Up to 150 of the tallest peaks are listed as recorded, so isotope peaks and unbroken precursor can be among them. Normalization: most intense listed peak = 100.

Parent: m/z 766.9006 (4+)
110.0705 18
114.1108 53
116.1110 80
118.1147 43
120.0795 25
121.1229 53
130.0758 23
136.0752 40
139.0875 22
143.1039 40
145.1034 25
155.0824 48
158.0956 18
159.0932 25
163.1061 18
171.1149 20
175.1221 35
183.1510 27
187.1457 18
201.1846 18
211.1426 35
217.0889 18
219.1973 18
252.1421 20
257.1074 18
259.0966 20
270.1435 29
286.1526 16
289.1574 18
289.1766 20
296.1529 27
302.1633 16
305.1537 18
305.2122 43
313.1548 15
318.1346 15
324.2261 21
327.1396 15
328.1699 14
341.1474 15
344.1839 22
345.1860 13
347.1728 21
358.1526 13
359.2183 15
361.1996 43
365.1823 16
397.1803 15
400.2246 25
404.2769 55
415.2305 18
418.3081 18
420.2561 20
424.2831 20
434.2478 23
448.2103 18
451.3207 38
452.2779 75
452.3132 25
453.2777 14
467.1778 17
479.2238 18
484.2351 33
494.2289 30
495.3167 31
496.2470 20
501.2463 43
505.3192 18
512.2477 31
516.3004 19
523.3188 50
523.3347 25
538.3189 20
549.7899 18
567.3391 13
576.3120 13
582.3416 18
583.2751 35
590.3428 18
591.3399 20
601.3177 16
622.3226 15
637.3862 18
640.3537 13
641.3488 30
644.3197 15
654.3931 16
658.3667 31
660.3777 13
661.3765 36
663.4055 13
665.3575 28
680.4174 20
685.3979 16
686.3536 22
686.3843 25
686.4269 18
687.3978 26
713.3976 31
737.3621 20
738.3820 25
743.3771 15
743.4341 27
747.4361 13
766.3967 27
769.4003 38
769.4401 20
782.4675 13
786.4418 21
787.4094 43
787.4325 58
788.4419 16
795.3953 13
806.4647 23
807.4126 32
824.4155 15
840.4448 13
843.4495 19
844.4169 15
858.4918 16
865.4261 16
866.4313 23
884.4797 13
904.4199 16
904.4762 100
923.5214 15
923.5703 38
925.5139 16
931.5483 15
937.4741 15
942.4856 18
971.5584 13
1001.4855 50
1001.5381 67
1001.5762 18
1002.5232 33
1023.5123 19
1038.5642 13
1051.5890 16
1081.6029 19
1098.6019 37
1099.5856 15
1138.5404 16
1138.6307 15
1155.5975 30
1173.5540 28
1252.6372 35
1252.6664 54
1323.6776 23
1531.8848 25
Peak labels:
- y1 +R, 175.12
- y2 +W, 361.20
- y4 2+ +LE, 302.16
- y6 +FG, 807.41
- y7 +P, 904.48
- y8 +P, 1001.54
- y9 2+ +P, 549.79
- y10 +G, 1155.60
- y11 +P, 1252.64
- y12 +A, 1323.68
- b1 +[iTRAQ8plex]-F, 452.28
- b2 +A, 523.32
- b3 +Y, 686.38
- b4 +T, 787.43
- b5 +P, 884.48
- y1-NH3, 158.10
- a1, 424.28
- a2, 495.32
- internal PPTSEA, 583.28
- imm Y, 136.08
- imm W, 159.09
- tag ion, 305.21
- reporter ion, 114.11
- reporter ion, 116.11
- reporter ion, 118.11
- reporter ion, 121.12
- b1 isotope, 453.28
- b4 isotope, 788.44
Ranked matches: {"[iTRAQ8plex]-FAYTPPTSEAATSLAPGPPPFGLEWR": 0.99}
Mods: an iTRAQ 8-plex tag on the N-terminus | Chemical formula: C137[13C]7H210N33[15N]O40 | Calculated monoisotopic mass: 3063.5649 Da | Intensity explained: 29% | Cleavages seen: 15 of 25 | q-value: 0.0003 | Observed mass: 3063.573 Da | Order not shown by the fragments: P6-L14, F21-G22, L23-E24

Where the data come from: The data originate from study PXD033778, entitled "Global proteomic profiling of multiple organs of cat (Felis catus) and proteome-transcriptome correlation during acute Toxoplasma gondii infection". The sample is from Felis catus. Conditions of this sample: time: 7 days post-infection. Digestion enzyme: trypsin. MS instrument: TripleTOF 5600.